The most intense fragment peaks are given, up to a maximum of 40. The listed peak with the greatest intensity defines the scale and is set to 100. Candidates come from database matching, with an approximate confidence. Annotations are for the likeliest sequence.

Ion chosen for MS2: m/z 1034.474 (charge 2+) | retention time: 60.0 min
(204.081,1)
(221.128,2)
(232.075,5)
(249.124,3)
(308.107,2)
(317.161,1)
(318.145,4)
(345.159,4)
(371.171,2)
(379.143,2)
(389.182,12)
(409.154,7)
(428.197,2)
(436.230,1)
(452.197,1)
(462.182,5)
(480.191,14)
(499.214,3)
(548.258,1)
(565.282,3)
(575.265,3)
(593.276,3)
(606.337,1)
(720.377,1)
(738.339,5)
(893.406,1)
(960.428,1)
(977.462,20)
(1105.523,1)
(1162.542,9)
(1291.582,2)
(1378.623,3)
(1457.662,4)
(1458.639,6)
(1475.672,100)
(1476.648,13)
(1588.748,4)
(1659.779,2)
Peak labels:
mz,ion
204.081,internal-C(cam)A-CO
221.128,a2
232.075,internal-C(cam)A
249.124,b2
308.107,internal-FC(cam)
345.159,internal-C(cam)AI
379.143,internal-FC(cam)A
409.154,b3
436.230,y3
452.197,a4
462.182,b4-H2O
480.191,b4
499.214,internal-PSEGQ
565.282,a5
575.265,b5-H2O
593.276,b5
606.337,y5
720.377,y6
738.339,y13(2+)
960.428,y8-NH3
977.462,y8
1105.523,y9
1162.542,y10
1291.582,y11
1378.623,y12
1457.662,y13-H2O
1458.639,y13-NH3
1475.672,y13
1588.748,y14
1659.779,y15
Ranking:
1. TFC(cam)AIPSEGQPC(cam)NGLFNR - 0.99
Elemental formula: C88H134N26O28S2; Monoisotopic mass: 2066.9302 Da; Intensity explained: 86%; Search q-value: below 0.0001; Protein's organism: Sordaria macrospora; Observed mass: 2066.933 Da; Residues whose order the peaks leave open: T1-F2, P11-C12, G14-L15, F16-R18

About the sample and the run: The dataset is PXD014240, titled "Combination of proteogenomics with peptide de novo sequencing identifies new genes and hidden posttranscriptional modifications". Organism(s): Sordaria macrospora. Conditions of this sample: strain: R19027 (wild type); genotype: wild type; genome: PRJNA391581; material: mycelium; time: 7 days; medium: BMM liquid medium; method: trypsin digestion, pH 8. Enzyme: trypsin.